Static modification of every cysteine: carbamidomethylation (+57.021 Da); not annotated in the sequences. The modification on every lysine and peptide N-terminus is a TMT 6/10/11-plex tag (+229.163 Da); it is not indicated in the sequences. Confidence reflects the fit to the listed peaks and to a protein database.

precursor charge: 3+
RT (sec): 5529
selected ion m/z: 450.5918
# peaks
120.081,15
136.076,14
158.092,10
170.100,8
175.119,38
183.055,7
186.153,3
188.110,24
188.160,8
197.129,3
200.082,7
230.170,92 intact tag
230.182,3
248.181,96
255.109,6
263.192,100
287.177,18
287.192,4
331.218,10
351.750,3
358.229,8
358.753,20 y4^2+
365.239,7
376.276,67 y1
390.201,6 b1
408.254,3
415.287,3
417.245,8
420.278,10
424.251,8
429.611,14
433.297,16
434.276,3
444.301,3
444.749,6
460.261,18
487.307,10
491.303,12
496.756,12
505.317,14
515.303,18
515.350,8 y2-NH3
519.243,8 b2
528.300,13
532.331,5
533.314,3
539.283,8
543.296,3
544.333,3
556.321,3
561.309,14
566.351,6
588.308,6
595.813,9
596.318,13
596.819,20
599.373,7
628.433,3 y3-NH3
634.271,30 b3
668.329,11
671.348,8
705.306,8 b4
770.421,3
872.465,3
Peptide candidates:
1. CEDALRK - fairly high, 95%
Mods: only the fixed ones
Theoretical neutral mass: 1348.7539 Da
Mass error: -0.2 ppm
Intensity explained: 26%
Cleavages seen: 5 of 6

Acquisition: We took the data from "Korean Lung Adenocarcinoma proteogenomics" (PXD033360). Origin (species): Homo sapiens. Sample details: material: lung tissue; clinical group: never-smoker lung adenocarcinoma without EGFR or ALK alteration; extract: tryptic peptides, high-pH reversed-phase fraction, global proteome; fraction: 12. Protease for the digest: trypsin. These are HCD spectra acquired on Q Exactive.